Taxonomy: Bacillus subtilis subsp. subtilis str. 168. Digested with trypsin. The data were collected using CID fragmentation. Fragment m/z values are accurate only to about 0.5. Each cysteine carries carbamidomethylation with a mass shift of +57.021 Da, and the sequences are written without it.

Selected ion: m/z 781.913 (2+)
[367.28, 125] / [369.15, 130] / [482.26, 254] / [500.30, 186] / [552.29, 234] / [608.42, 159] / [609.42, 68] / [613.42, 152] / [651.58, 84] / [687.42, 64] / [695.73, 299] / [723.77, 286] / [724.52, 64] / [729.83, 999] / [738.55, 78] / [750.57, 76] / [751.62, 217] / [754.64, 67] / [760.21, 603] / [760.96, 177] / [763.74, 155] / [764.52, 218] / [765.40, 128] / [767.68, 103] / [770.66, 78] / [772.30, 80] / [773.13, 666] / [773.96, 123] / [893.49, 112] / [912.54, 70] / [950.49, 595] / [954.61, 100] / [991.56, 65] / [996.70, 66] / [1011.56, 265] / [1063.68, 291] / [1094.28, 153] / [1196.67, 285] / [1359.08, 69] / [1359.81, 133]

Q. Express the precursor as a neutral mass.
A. First m/z − 1.00728, then × 2: 1561.811 Da.

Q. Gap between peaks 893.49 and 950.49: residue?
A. The two peaks differ by 57.00; this matches glycine (G), residue mass 57.02.

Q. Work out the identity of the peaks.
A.
367.28: y3
369.15: b3-H2O
482.26: b4-H2O
500.30: b4
552.29: y5
613.42: b5
765.40: y7
773.13: precursor-H2O++
893.49: y8
912.54: b8
950.49: y9
1011.56: b9
1063.68: y10
1196.67: b11
1359.81: b12

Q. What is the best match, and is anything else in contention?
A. [Carbamyl]-EITLLGQNVNAYGK
Confidence in the match: 0.90
Runners-up: n/a

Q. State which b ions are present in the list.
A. b4, b5, b8, b9, b11 and b12.

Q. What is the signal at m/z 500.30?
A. The ion at m/z 500.30 is b4, corresponding to the first 4 residues (EITL), charge 1+.

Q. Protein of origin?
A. tRNA-2-methylthio-N(6)-dimethylallyladenosine synthase (miaB, O31778), residues 259 to 272.